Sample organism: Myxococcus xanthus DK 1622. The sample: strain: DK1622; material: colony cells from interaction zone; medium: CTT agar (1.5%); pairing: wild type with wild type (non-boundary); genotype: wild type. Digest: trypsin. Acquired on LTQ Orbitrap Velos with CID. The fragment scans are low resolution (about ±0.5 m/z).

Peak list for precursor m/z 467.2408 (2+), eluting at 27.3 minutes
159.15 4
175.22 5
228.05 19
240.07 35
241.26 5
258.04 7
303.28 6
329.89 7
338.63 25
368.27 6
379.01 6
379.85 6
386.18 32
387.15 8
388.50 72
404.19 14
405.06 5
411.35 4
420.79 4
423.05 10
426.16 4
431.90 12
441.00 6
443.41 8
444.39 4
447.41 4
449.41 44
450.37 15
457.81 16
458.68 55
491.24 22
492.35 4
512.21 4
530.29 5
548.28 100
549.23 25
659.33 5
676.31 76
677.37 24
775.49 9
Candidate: ASVQGSTQR
Est. probability: 99%
Close rivals: none in contention
Elemental formula: C36H64N14O15; Monoisotopic mass: 932.4676 Da; Intensity explained: 76%; Backbone bonds with an ion: 8 of 8; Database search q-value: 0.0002; From protein: Large ribosomal subunit protein bL28 (rpmB, Q1D8W1); Residues: 38-46; Protein's organism: Myxococcus xanthus; Residues whose order the peaks leave open: none
Explained peaks:
| m/z | ion |
|---|---|
| 159.15 | b2 |
| 175.22 | y1 |
| 240.07 | b3-H2O |
| 258.04 | b3 |
| 303.28 | y2 |
| 338.63 | y6²⁺ |
| 368.27 | b4-H2O |
| 386.18 | b4 |
| 388.50 | y7²⁺ |
| 404.19 | y3 |
| 405.06 | y3+i |
| 426.16 | b5-NH3 |
| 431.90 | y8²⁺ |
| 458.68 | p-H2O²⁺ |
| 491.24 | y4 |
| 492.35 | y4+i |
| 512.21 | b6-H2O |
| 548.28 | y5 |
| 549.23 | y5+i |
| 659.33 | y6-NH3 |
| 676.31 | y6 |
| 677.37 | y6+i |
| 775.49 | y7 |